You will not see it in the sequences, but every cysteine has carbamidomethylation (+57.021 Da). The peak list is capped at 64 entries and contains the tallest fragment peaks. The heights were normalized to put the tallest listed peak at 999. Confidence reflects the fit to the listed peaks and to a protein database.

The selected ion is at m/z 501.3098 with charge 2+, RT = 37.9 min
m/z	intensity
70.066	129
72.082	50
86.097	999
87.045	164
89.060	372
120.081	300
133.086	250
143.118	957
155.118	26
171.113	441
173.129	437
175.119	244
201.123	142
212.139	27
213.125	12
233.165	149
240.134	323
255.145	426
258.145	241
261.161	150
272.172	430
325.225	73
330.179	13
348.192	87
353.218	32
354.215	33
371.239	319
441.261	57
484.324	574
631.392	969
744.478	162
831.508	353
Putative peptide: GLSLFLVPR
Confidence: 0.99
PTMs: none
Backbone bonds with an ion: 6 of 8
Source protein: Acyl-CoA dehydrogenase (LMXM_28_2510, E9B073)
Protein positions: 255-263
Residues whose order the peaks leave open: G1-L2, L4-F5
Marked peaks: imm P at 70.07, imm V at 72.08, imm L/I at 86.10, imm F at 120.08, a2 at 143.12, b2 at 171.11, int LS-CO at 173.13, y1 at 175.12, int LS at 201.12, int LF-CO at 233.17, b3-H2O at 240.13, y2-NH3 at 255.15, b3 at 258.15, int LF at 261.16, y2 at 272.17, int SLF-H2O at 330.18, int SLF at 348.19, b4-H2O at 353.22, y3-NH3 at 354.22, y3 at 371.24, y4 at 484.32, y6 at 744.48, y7 at 831.51

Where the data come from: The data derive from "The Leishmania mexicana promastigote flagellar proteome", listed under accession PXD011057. Material from Leishmania mexicana MHOM/GT/2001/U1103 was analysed. Sample conditions: run type: fraction series; time: promastigote stage; material: deflagellated cell bodies; extract: detergent-soluble (1% octylglucoside supernatant); fraction: gel slice 3. The protease used was trypsin. Acquisition instrument: Q Exactive.